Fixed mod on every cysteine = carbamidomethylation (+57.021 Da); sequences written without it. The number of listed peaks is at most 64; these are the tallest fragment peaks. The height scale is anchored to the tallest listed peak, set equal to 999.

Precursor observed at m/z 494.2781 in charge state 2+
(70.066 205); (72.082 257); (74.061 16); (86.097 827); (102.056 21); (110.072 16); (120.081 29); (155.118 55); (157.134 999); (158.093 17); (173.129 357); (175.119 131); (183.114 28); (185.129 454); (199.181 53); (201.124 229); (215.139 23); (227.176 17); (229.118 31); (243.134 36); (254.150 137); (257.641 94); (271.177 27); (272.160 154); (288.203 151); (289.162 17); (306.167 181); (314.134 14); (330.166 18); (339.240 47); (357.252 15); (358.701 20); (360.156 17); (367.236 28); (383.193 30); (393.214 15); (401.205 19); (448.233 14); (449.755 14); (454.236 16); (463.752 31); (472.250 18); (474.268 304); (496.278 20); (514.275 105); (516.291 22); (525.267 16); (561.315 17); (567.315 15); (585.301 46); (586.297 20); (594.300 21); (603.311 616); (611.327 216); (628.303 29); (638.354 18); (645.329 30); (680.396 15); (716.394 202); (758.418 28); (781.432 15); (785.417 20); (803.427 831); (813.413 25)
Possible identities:
1) ALSIEGELR (prob. 99%)
Modifications: none
Error: +2.0 ppm
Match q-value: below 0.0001
From protein: YbgC/FadM family acyl-CoA thioesterase (GPY51_11100, A0A6L9JSC0)
Position in protein: 116-124
Organism: Photorhabdus laumondii
Order taken from the database: A1-L2, G6-E7
Fragment assignments: 175.119: y1; 288.203: y2; 474.268: y4; 603.311: y5; 716.394: y6; 358.701: y6(2+); 803.427: y7; 185.129: b2; 272.160: b3; 158.093: y1-17; 271.177: y2-17; 585.301: y5-18; 785.417: y7-18; 393.214: y7-18(2+); 449.755: y8-18(2+); 254.150: b3-18; 367.236: b4-18; 496.278: b5-18; 157.134: a2; 173.129: LS-28 internal; 183.114: LS-18 internal; 201.124: LS internal; 215.139: IE-28 internal; 243.134: IE internal; 330.166: SIE internal; 86.097: L/I immonium; 102.056: E immonium; 586.297: y5-18 13C

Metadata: The sample was sourced from Photorhabdus laumondii. Cleaved with trypsin. The instrument in this experiment was Q Exactive.